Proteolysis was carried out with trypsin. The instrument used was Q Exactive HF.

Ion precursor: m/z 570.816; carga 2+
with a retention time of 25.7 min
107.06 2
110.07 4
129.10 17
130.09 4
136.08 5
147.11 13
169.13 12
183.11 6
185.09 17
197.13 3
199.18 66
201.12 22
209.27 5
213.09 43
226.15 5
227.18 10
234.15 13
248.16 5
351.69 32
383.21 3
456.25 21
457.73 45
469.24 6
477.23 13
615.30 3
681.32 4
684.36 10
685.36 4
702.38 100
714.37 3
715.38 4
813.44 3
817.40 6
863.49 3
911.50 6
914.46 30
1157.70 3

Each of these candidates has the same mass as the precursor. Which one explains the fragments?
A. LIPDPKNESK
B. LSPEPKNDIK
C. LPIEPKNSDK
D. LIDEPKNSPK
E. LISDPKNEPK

The answer is A, LIPDPKNESK. Number of matched b and y ions: 9 for A, 2 for B, 2 for C, 4 for D and 4 for E.

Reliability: 0.99
Fragment annotation:
129.10 → y1-18
130.09 → y1-17
147.11 → y1
185.09 → internal-PD-28
199.18 → a2
213.09 → internal-PD
226.15 → internal-PK
227.18 → b2
234.15 → y2
351.69 → y6^2
457.73 → y8^2
469.24 → internal-PKNE
477.23 → y4
681.32 → internal-PDPKNE
684.36 → y6-18
685.36 → y6-17
702.38 → y6
817.40 → y7
914.46 → y8